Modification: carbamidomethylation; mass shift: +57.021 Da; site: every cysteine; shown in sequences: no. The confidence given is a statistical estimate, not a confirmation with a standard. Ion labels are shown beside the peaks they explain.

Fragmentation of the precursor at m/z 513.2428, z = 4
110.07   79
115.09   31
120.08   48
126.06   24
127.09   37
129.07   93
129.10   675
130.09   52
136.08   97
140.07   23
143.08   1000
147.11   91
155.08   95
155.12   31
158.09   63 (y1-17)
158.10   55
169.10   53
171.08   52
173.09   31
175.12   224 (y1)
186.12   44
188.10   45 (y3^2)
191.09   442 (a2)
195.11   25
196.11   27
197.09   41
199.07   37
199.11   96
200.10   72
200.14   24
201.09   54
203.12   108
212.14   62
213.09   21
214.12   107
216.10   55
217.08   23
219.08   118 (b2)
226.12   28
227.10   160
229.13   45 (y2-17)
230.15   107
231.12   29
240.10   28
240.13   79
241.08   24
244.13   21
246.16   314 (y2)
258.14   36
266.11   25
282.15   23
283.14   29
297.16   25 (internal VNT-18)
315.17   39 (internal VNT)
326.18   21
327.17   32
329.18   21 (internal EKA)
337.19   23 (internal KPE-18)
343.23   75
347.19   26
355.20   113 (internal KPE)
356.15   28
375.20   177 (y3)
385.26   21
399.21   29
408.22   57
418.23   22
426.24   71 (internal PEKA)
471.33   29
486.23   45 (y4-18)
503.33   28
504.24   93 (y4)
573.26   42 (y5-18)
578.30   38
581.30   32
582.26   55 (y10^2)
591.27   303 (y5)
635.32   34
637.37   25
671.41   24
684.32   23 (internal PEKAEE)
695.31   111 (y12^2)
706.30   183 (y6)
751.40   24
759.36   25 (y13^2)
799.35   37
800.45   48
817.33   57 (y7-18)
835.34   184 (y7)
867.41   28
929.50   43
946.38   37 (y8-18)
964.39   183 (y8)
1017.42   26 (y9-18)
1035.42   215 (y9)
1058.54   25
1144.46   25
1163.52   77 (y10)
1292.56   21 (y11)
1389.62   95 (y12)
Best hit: SMVNTKPEKAEEDSEEAR (0.99)
PTMs: none
Elemental formula: C82H136N24O35S
Precursor error: +4.9 ppm
Explained intensity: 43%
Backbone bonds with an ion: 14 of 17
Source protein: Hsp90 co-chaperone Cdc37 (Cdc37, Q61081)
Precursor neutral mass: 2048.942 Da
Order not fixed by the main ion series: S1-M2, V3-T5

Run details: The sample originates from Mus musculus. Proteomic comparison of isolated lung alveolar type 2 cells from postnatal day 21 mice. Mice carry the surfactant protein C I73T knock-in mutation, with or without AT2-specific Emc3 deletion, and are compared with controls. The aim is to see how Emc3 loss changes the proteome altered by the mutation. Conditions of this sample: strain: C57BL/6J; material: isolated lung alveolar type 2 cells; genotype: Sftpc I73T knock-in with Emc3 deletion in AT2 cells (I73T/CreERT;Emc3 flox/flox). Proteolytic enzyme: trypsin. Measured on Q Exactive HF (HCD).